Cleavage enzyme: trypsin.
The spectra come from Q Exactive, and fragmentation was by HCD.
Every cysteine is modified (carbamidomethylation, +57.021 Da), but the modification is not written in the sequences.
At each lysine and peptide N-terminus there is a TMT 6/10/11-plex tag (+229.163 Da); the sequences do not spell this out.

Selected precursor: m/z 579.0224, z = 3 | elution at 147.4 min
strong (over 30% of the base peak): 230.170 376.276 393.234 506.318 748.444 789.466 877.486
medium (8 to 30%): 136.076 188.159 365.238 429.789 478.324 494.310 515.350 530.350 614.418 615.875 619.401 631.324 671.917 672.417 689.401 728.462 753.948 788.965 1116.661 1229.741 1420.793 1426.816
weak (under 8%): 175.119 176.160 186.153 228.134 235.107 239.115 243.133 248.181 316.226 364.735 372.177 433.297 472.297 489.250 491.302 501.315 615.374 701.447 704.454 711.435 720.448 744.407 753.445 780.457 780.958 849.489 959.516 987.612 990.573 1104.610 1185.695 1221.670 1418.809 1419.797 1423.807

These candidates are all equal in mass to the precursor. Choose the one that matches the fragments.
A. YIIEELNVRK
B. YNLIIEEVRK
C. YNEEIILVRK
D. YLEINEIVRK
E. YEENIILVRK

The answer is YIIEELNVRK, option A.

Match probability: 99%
Annotated peaks:
y(1): 376.276
y(3)^2: 316.226
y(5)^2: 429.789
y(6): 987.612
y(6)^2: 494.310
y(7): 1116.661
y(8): 1229.741
y(8)^2: 615.374
y(9)^2: 671.917
b(1): 393.234
b(2): 506.318
b(3): 619.401
b(4): 748.444
b(5): 877.486
b(6): 990.573
b(7): 1104.610
y(2)-17: 515.350
y(3)-17: 614.418
y(4)-17: 728.462
y(4)-17^2: 364.735
a(1): 365.238
a(2): 478.324
a(4): 720.448
a(5): 849.489
internal LN: 228.134
internal IE: 243.133
internal IEE: 372.177
immonium Y: 136.076
cleaved tag: 230.170
y(8)^2 isotope: 615.875
y(9)^2 isotope: 672.417